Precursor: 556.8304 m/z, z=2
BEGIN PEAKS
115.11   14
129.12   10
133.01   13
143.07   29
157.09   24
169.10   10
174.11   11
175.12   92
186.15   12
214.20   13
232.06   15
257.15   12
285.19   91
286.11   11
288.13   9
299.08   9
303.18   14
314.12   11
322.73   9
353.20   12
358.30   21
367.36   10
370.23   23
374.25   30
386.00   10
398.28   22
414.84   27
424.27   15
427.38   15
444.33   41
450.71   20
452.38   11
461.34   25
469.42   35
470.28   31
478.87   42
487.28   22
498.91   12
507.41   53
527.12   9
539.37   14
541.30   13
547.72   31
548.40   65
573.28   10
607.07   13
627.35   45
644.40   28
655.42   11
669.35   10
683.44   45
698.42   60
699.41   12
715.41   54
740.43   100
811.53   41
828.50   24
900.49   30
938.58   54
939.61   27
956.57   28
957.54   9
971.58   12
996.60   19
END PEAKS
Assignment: VGQLAAEIRR
Match confidence: 0.70
Other candidates: VGQIAAEIRR 0.25
These differ only by I and L, which have the same mass.
Fragment assignments, assuming the first: y1 175.12, b3 285.19, y6 715.41, b9 938.58, y9²⁺ 507.41, y8²⁺ 478.87, y3 444.33, b5 469.42, precursor-H2O²⁺ 547.72, y8 956.57, y5 644.40, y7²⁺ 414.84, b9 isotope 939.61, b2 157.09, y7 828.50, a4 370.23, b4 398.28, y6²⁺ 358.30, y9-NH3 996.60, a3 257.15, b7 669.35, a2 129.12, y4 573.28, y5²⁺ 322.73, y8 isotope 957.54

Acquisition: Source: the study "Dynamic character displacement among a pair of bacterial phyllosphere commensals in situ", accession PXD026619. Species in the dataset: Rhizobium sp. Leaf68 and Sphingomonas sp. Leaf257. The proteins were cleaved with trypsin. Instrument and fragmentation method: Orbitrap Fusion, HCD. Expect fragment mass errors of up to 0.5 m/z.